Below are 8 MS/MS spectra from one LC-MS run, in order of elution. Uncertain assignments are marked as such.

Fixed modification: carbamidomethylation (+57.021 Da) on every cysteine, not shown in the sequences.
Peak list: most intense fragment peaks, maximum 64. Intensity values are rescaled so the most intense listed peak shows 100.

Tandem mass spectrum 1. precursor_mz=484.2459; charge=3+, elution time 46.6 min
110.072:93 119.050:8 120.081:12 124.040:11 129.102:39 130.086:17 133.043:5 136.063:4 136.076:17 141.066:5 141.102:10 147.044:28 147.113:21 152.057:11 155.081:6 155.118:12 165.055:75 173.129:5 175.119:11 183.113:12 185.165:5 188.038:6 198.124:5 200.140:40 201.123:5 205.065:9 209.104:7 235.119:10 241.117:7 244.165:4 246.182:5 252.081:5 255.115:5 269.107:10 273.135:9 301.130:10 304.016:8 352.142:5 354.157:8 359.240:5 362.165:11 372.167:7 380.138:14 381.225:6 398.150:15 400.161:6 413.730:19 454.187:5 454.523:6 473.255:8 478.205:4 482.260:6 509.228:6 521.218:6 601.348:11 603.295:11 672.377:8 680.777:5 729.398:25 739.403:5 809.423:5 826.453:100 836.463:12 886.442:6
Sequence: NIEMHPGAGGQLAR 99%
Mass error: +0.8 ppm
Share of listed intensity explained: 41%
Measured neutral mass: 1449.716 Da
Peptide ends: one end was not made by the enzyme
Residues the ladder does not order: N1-M4, G9-Q11
Marked peaks:
110.072 93 imm. H
119.050 8 none
120.081 12 none
124.040 11 none
129.102 39 none
130.086 17 none
133.043 5 none
136.063 4 none
136.076 17 none
141.066 5 none
141.102 10 none
147.044 28 none
147.113 21 none
152.057 11 none
155.081 6 none
155.118 12 none
165.055 75 none
173.129 5 none
175.119 11 y1
183.113 12 none
185.165 5 none
188.038 6 none
198.124 5 none
200.140 40 a2
201.123 5 none
205.065 9 none
209.104 7 none
235.119 10 none
241.117 7 none
244.165 4 none
246.182 5 none
252.081 5 none
255.115 5 none
269.107 10 none
273.135 9 none
301.130 10 none
304.016 8 none
352.142 5 none
354.157 8 none
359.240 5 y3
362.165 11 none
372.167 7 none
380.138 14 internal EMH-H2O
381.225 6 none
398.150 15 internal EMH
400.161 6 none
413.730 19 y9 2+
454.187 5 none
454.523 6 none
473.255 8 none
478.205 4 none
482.260 6 y10 2+
509.228 6 none
521.218 6 none
601.348 11 y6
603.295 11 b12 2+
672.377 8 y7
680.777 5 none
729.398 25 y8
739.403 5 none
809.423 5 y9-NH3
826.453 100 y9
836.463 12 none
886.442 6 none

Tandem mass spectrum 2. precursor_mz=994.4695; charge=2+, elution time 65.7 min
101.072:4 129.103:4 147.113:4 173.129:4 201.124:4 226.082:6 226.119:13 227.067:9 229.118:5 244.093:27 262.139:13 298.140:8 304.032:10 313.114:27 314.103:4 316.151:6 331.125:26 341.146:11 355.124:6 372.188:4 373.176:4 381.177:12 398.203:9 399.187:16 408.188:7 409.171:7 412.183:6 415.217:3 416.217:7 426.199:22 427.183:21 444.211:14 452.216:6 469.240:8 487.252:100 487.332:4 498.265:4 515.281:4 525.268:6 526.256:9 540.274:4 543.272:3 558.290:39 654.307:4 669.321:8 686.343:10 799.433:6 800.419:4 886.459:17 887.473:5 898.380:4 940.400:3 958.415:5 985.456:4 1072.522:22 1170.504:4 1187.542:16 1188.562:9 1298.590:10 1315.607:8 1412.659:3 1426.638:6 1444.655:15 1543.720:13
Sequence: QDSIVEQDGESLQAPQDK selected as M+1 99%
Share of listed intensity explained: 84%
Measured neutral mass: 1986.924 Da (M+1 peak)
Residues the ladder does not order: Q1-D2, G9-E10, P15-Q16
Marked peaks:
101.072 4 a1
129.103 4 y1-H2O
147.113 4 y1
173.129 4 internal SI-CO
201.124 4 internal SI
226.082 6 b2-H2O
226.119 13 internal PQ
227.067 9 b2-NH3
229.118 5 internal VE
244.093 27 b2
262.139 13 y2
298.140 8 internal DSI-H2O
304.032 10 none
313.114 27 b3-H2O
314.103 4 b3-NH3
316.151 6 internal DSI
331.125 26 b3
341.146 11 internal PQD
355.124 6 none
372.188 4 y3-H2O
373.176 4 y3-NH3
381.177 12 none
398.203 9 none
399.187 16 none
408.188 7 none
409.171 7 none
412.183 6 internal APQD
415.217 3 internal DSIV
416.217 7 a4
426.199 22 b4-H2O
427.183 21 b4-NH3
444.211 14 b4
452.216 6 none
469.240 8 y4-H2O
487.252 100 y4
487.332 4 none
498.265 4 none
515.281 4 a5
525.268 6 b5-H2O
526.256 9 b5-NH3
540.274 4 y5-H2O
543.272 3 b5
558.290 39 y5
654.307 4 b6-H2O
669.321 8 y6-NH3
686.343 10 y6
799.433 6 y7
800.419 4 none
886.459 17 y8
887.473 5 none
898.380 4 b8-NH3
940.400 3 none
958.415 5 none
985.456 4 p-NH3 2+
1072.522 22 y10
1170.504 4 b11-H2O
1187.542 16 y11
1188.562 9 none
1298.590 10 y12-NH3
1315.607 8 y12
1412.659 3 none
1426.638 6 y13-H2O
1444.655 15 y13
1543.720 13 y14

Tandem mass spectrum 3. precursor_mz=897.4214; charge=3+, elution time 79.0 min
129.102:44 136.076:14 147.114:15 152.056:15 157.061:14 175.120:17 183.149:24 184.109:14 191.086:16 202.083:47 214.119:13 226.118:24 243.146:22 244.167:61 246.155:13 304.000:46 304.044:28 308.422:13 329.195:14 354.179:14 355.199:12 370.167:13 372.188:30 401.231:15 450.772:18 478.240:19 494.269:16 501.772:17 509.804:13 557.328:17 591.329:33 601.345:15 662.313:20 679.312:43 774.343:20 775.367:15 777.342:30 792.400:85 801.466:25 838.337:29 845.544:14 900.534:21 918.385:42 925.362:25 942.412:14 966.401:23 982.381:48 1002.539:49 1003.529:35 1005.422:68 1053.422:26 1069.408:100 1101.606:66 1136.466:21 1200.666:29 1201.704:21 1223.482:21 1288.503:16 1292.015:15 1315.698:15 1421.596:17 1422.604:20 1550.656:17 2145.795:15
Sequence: SNPATAHLPIVVNSSMSGSSNEDM[Oxidation]AR selected as M+2 95%; else SNPATAHLPIVVN[Deamidated]SSMSGSSNEDM[Oxidation]AR selected as M+1 5%
Share of listed intensity explained: 44%
Measured neutral mass: 2689.242 Da (M+2 peak)
Residues the ladder does not order: S1-N2, P3-A4, T5-H7, P9-I10, N13-M16, S20-M24
Marked peaks (first sequence):
129.102 44 none
136.076 14 none
147.114 15 none
152.056 15 none
157.061 14 none
175.120 17 y1
183.149 24 none
184.109 14 none
191.086 16 none
202.083 47 b2
214.119 13 none
226.118 24 none
243.146 22 none
244.167 61 none
246.155 13 y2
304.000 46 none
304.044 28 none
308.422 13 none
329.195 14 none
354.179 14 none
355.199 12 none
370.167 13 b4
372.188 30 none
401.231 15 none
450.772 18 none
478.240 19 internal PATAH
494.269 16 none
501.772 17 b10 2+
509.804 13 none
557.328 17 none
591.329 33 none
601.345 15 none
662.313 20 none
679.312 43 b7
774.343 20 none
775.367 15 b8-NH3
777.342 30 none
792.400 85 b8
801.466 25 none
838.337 29 y7
845.544 14 none
900.534 21 none
918.385 42 y9-CH4SO
925.362 25 y8
942.412 14 none
966.401 23 none
982.381 48 y9
1002.539 49 b10
1003.529 35 none
1005.422 68 y10-CH4SO
1053.422 26 none
1069.408 100 y10
1101.606 66 b11
1136.466 21 y11-CH4SO
1200.666 29 b12
1201.704 21 none
1223.482 21 none
1288.503 16 none
1292.015 15 none
1315.698 15 none
1421.596 17 none
1422.604 20 none
1550.656 17 none
2145.795 15 none

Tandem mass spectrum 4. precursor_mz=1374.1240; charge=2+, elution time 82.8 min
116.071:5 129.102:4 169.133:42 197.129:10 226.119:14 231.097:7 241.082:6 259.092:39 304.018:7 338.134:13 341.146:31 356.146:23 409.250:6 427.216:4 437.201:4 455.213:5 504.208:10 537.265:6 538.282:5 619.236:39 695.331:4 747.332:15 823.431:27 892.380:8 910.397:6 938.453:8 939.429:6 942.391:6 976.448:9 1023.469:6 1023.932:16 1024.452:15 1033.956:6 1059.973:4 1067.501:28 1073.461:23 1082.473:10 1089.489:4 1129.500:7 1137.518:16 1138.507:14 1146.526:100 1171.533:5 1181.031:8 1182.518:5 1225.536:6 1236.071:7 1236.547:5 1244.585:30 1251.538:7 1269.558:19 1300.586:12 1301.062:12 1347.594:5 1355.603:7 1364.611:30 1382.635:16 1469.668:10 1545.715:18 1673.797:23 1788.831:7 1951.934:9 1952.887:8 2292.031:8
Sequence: EEPVPQDYDKYLSDEDREEYVK selected as M+1 99%
Share of listed intensity explained: 79%
Measured neutral mass: 2746.233 Da (M+1 peak)
Residues the ladder does not order: P5-Q6, R17-E18, Y20-V21
Marked peaks:
116.071 5 none
129.102 4 y1-H2O
169.133 42 internal PV-CO
197.129 10 internal PV
226.119 14 internal PQ
231.097 7 a2
241.082 6 b2-H2O
259.092 39 b2
304.018 7 none
338.134 13 b3-H2O
341.146 31 internal PQD
356.146 23 b3
409.250 6 y3
427.216 4 a4
437.201 4 b4-H2O
455.213 5 b4
504.208 10 internal PQDY
537.265 6 internal PVPQD
538.282 5 y4
619.236 39 internal PQDYD
695.331 4 none
747.332 15 internal PQDYDK
823.431 27 y6
892.380 8 none
910.397 6 none
938.453 8 y7
939.429 6 none
942.391 6 none
976.448 9 y15 2+
1023.469 6 none
1023.932 16 none
1024.452 15 none
1033.956 6 y16 2+
1059.973 4 none
1067.501 28 y8
1073.461 23 b9
1082.473 10 none
1089.489 4 y17-NH3 2+
1129.500 7 none
1137.518 16 y18-H2O 2+
1138.507 14 none
1146.526 100 y18 2+
1171.533 5 none
1181.031 8 none
1182.518 5 y9
1225.536 6 none
1236.071 7 y20-NH3 2+
1236.547 5 none
1244.585 30 y20 2+
1251.538 7 y10-H2O
1269.558 19 y10
1300.586 12 b21 2+
1301.062 12 none
1347.594 5 b11-NH3
1355.603 7 none
1364.611 30 b11
1382.635 16 y11
1469.668 10 none
1545.715 18 y12
1673.797 23 y13
1788.831 7 y14
1951.934 9 none
1952.887 8 none
2292.031 8 y18

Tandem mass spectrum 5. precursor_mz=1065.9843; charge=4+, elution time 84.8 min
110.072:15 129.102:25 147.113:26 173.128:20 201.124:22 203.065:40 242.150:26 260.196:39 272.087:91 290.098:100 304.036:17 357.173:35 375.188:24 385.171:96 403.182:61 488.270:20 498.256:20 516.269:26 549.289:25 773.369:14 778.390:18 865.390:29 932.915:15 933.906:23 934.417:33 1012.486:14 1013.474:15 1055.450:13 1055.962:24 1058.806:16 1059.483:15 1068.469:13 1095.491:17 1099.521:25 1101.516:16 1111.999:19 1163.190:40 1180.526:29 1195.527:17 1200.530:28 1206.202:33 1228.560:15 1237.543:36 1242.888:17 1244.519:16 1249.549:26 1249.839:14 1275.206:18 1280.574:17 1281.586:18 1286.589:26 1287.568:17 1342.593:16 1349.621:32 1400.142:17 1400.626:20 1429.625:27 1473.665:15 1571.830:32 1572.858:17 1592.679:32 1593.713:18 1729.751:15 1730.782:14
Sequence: SDSLLQEGEQNNFTHSLHINEHHYSNESSFTQSSDLK selected as M+1 85%; else SDSLLQEGEQN[Deamidated]NFTHSLHINEHHYSNESSFTQSSDLK 5%; else SDSLLQEGEQNN[Deamidated]FTHSLHINEHHYSNESSFTQSSDLK 5%
Share of listed intensity explained: 67%
Measured neutral mass: 4259.908 Da (M+1 peak)
Residues the ladder does not order: S1-D2, G8-H15, S16-L17, N20-E21, S29-F30, T31-Q32, S33-D35
Marked peaks (first sequence):
110.072 15 imm. H
129.102 25 y1-H2O
147.113 26 y1
173.128 20 internal SL-CO
201.124 22 internal SL
203.065 40 b2
242.150 26 internal LQ
260.196 39 y2
272.087 91 b3-H2O
290.098 100 b3
304.036 17 none
357.173 35 internal INE
375.188 24 a4
385.171 96 b4-H2O
403.182 61 b4
488.270 20 a5
498.256 20 b5-H2O
516.269 26 b5
549.289 25 y5
773.369 14 b7
778.390 18 y7
865.390 29 y15 2+
932.915 15 none
933.906 23 y16 2+
934.417 33 none
1012.486 14 y9
1013.474 15 none
1055.450 13 y18 2+
1055.962 24 none
1058.806 16 none
1059.483 15 none
1068.469 13 none
1095.491 17 none
1099.521 25 y10
1101.516 16 none
1111.999 19 y19 2+
1163.190 40 y30 3+
1180.526 29 y20 2+
1195.527 17 none
1200.530 28 none
1206.202 33 y31 3+
1228.560 15 y11
1237.543 36 none
1242.888 17 none
1244.519 16 none
1249.549 26 none
1249.839 14 none
1275.206 18 none
1280.574 17 y22 2+
1281.586 18 none
1286.589 26 y33 3+
1287.568 17 none
1342.593 16 y12
1349.621 32 none
1400.142 17 none
1400.626 20 none
1429.625 27 y13
1473.665 15 none
1571.830 32 none
1572.858 17 none
1592.679 32 y14
1593.713 18 none
1729.751 15 y15
1730.782 14 none

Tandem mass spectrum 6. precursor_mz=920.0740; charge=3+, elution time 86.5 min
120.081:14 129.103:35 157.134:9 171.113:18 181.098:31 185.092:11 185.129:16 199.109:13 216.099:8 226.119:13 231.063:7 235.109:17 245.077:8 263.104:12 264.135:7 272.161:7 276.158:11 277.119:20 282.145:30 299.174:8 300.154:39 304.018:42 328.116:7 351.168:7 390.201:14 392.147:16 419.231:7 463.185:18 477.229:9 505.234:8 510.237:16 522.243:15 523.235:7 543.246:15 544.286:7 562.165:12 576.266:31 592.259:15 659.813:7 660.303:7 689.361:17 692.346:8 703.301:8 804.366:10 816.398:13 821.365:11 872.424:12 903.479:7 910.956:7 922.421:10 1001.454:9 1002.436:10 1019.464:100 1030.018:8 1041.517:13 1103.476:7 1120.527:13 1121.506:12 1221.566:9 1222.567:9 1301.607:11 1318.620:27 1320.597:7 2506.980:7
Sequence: LADFEIDDSDETSPTTPTTQDSNKE selected as M+2 99%
Share of listed intensity explained: 71%
Measured neutral mass: 2757.200 Da (M+2 peak)
Residues the ladder does not order: L1-A2, F4-E5, D8-S13, T19-Q20, K24-E25
Marked peaks:
120.081 14 imm. F
129.103 35 none
157.134 9 a2
171.113 18 internal PT-CO
181.098 31 internal PT-H2O
185.092 11 internal SP
185.129 16 b2
199.109 13 internal PT
216.099 8 none
226.119 13 none
231.063 7 internal DD
235.109 17 internal DF-CO
245.077 8 internal DE
263.104 12 internal DF
264.135 7 none
272.161 7 a3
276.158 11 y2
277.119 20 internal FE
282.145 30 b3-H2O
299.174 8 none
300.154 39 b3
304.018 42 none
328.116 7 none
351.168 7 none
390.201 14 y3
392.147 16 internal DFE
419.231 7 none
463.185 18 internal ADFE
477.229 9 y4
505.234 8 internal DFEI
510.237 16 y9 2+
522.243 15 none
523.235 7 none
543.246 15 internal PTTQD
544.286 7 none
562.165 12 none
576.266 31 b5
592.259 15 y5
659.813 7 y12 2+
660.303 7 none
689.361 17 b6
692.346 8 none
703.301 8 y6-NH3
804.366 10 b7
816.398 13 none
821.365 11 y7
872.424 12 none
903.479 7 none
910.956 7 none
922.421 10 y8
1001.454 9 y9-H2O
1002.436 10 y9-NH3
1019.464 100 y9
1030.018 8 none
1041.517 13 none
1103.476 7 y10-NH3
1120.527 13 y10
1121.506 12 none
1221.566 9 y11
1222.567 9 y11 13C
1301.607 11 y12-NH3
1318.620 27 y12
1320.597 7 none
2506.980 7 none

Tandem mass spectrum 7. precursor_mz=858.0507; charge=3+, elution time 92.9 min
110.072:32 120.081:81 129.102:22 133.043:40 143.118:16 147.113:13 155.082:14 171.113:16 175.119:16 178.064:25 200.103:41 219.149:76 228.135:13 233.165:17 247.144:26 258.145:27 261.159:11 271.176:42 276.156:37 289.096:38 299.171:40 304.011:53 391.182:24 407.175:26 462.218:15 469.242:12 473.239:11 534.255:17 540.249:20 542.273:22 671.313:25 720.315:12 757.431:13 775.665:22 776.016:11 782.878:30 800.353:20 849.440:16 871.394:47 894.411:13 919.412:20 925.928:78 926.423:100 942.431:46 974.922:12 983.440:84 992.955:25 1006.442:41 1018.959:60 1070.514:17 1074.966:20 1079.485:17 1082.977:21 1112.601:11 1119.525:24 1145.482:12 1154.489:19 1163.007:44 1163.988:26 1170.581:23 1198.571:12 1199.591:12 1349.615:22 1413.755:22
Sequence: FVCQAN[Deamidated]GNDRDITHAAEEYFGR selected as M+1 80%; else FVCQANGN[Deamidated]DRDITHAAEEYFGR selected as M+1 5%
Measured neutral mass: 2571.130 Da (M+1 peak)
Marked peaks (first sequence):
110.072 32 imm. H
120.081 81 imm. F
129.102 22 none
133.043 40 imm. C(cam)
143.118 16 none
147.113 13 none
155.082 14 none
171.113 16 none
175.119 16 y1
178.064 25 none
200.103 41 internal QA
219.149 76 a2
228.135 13 none
233.165 17 none
247.144 26 b2
258.145 27 none
261.159 11 none
271.176 42 none
276.156 37 none
289.096 38 internal CQ
299.171 40 none
304.011 53 none
391.182 24 none
407.175 26 b3
462.218 15 none
469.242 12 none
473.239 11 none
534.255 17 none
540.249 20 y9 2+
542.273 22 y4
671.313 25 y5
720.315 12 none
757.431 13 none
775.665 22 y20 3+
776.016 11 none
782.878 30 y13 2+
800.353 20 y6
849.440 16 none
871.394 47 y7
894.411 13 none
919.412 20 none
925.928 78 y16 2+
926.423 100 y16 2+ 13C
942.431 46 y8
974.922 12 y17-NH3 2+
983.440 84 y17 2+
992.955 25 none
1006.442 41 b18-H2O 2+
1018.959 60 y18 2+
1070.514 17 none
1074.966 20 none
1079.485 17 y9
1082.977 21 y19 2+
1112.601 11 none
1119.525 24 none
1145.482 12 b10-H2O
1154.489 19 y20-NH3 2+
1163.007 44 y20 2+
1163.988 26 none
1170.581 23 none
1198.571 12 none
1199.591 12 none
1349.615 22 none
1413.755 22 none

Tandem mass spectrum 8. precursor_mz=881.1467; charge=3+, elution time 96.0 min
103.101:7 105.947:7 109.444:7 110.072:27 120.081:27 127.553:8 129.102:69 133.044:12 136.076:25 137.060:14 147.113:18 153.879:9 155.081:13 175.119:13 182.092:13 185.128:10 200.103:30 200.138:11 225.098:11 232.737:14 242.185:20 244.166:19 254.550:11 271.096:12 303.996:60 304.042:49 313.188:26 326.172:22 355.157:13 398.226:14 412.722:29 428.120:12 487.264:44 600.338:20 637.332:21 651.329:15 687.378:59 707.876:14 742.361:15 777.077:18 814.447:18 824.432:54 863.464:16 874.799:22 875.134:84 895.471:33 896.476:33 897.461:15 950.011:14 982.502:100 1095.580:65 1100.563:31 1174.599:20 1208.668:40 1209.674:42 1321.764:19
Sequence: QALKGEDSKDFVLLLSAHSLPQSR selected as M+2 99%
Share of listed intensity explained: 60%
Measured neutral mass: 2640.418 Da (M+2 peak)
Residues the ladder does not order: Q1-A2, K4-D7, S8-V12, P21-S23
Marked peaks:
103.101 7 none
105.947 7 none
109.444 7 none
110.072 27 imm. H
120.081 27 imm. F
127.553 8 none
129.102 69 none
133.044 12 none
136.076 25 none
137.060 14 none
147.113 18 none
153.879 9 none
155.081 13 none
175.119 13 y1
182.092 13 b2-H2O
185.128 10 internal AL
200.103 30 b2
200.138 11 none
225.098 11 internal HS
232.737 14 none
242.185 20 internal LK
244.166 19 none
254.550 11 none
271.096 12 none
303.996 60 none
304.042 49 none
313.188 26 b3
326.172 22 none
355.157 13 none
398.226 14 none
412.722 29 y7 2+
428.120 12 none
487.264 44 y4
600.338 20 y5
637.332 21 none
651.329 15 b12-NH3 2+
687.378 59 y6
707.876 14 b13-NH3 2+
742.361 15 b7
777.077 18 none
814.447 18 none
824.432 54 y7
863.464 16 none
874.799 22 p-NH3 3+
875.134 84 p-NH3 3+ 13C
895.471 33 y8
896.476 33 y8 13C
897.461 15 none
950.011 14 none
982.502 100 y9
1095.580 65 y10
1100.563 31 none
1174.599 20 none
1208.668 40 y11
1209.674 42 y11 13C
1321.764 19 y12

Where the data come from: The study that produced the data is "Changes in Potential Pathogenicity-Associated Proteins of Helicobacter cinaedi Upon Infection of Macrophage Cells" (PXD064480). organism=Helicobacter cinaedi CCUG 18818 = ATCC BAA-847. Bacterial cells lysed in SDS/urea, reduced with DTT, alkylated with iodoacetamide, trypsin digested, StageTip desalted; nanoLC on 50 cm C18 column, Q Exactive HF-X DDA top-15 HCD; Mascot and X! Tandem search. The sample was digested using trypsin.